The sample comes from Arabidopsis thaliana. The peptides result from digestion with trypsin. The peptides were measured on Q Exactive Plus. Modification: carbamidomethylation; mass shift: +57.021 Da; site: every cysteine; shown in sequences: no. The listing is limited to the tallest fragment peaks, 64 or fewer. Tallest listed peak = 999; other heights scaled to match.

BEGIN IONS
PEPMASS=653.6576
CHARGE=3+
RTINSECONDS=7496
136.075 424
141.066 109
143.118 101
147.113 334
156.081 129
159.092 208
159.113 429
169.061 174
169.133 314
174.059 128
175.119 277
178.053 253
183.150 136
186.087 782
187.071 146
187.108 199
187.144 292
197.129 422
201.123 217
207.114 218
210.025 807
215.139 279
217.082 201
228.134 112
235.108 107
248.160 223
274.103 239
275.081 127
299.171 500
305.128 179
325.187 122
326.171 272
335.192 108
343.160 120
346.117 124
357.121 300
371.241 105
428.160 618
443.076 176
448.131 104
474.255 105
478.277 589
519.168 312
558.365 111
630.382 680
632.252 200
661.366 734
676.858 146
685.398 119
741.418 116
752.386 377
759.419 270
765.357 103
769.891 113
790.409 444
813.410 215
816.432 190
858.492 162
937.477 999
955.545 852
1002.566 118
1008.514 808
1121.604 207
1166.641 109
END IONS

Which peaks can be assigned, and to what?
y1 +K (147.11); y2 +T (248.16); y3 +S (335.19); y6 +PVV (630.38); y7 +E (759.42); y8 +V (858.49); y9 +P (955.55); y9++ (478.28); b1 +[+42.0106]-M (174.06); b3 +NC (448.13); b4 +A (519.17); b5 +I (632.25); y3-H2O++ (159.09); y7-H2O (741.42); int SGE (274.10); int EVP (326.17); int NCA (346.12)

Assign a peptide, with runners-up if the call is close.
* [+42.0106]-MNCAISGEVPVEPVVSTK	confident, 99%

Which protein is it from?
Pre-mRNA-processing factor 19 homolog 2 (PRP19B, O22785), residues 1 to 18 (other genes whose proteins hold it: 2).

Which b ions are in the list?
b1, b3, b4 and b5.

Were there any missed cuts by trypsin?
No site was missed.